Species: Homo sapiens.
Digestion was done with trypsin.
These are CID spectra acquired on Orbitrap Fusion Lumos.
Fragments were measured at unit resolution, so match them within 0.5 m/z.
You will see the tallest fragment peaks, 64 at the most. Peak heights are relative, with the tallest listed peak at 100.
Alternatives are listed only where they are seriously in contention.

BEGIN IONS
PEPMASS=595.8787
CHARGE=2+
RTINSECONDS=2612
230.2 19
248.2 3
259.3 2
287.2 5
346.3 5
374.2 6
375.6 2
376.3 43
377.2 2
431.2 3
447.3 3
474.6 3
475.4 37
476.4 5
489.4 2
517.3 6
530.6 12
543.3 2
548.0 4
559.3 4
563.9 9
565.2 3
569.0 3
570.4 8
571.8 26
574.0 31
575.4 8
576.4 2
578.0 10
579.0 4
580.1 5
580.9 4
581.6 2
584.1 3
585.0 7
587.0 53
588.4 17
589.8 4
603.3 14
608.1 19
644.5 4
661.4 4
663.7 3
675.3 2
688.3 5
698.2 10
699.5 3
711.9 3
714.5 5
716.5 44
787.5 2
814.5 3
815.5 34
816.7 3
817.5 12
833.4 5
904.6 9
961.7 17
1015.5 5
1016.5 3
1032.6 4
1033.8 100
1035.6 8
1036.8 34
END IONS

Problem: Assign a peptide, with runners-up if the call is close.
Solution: [+229.1629]-GSTQIVK[+229.1629] (98%)

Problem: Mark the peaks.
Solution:
259.3 a1
287.2 b1
346.3 a2
374.2 b2
376.3 y1
377.2 y1 isotope
447.3 a3
475.4 y2
476.4 y2 isotope
570.4 y3-H2O
575.4 a4
587.0 precursor-H2O++
588.4 y3
603.3 b4
716.5 y4
787.5 a6
815.5 b6
816.7 b6 isotope
817.5 y5
904.6 y6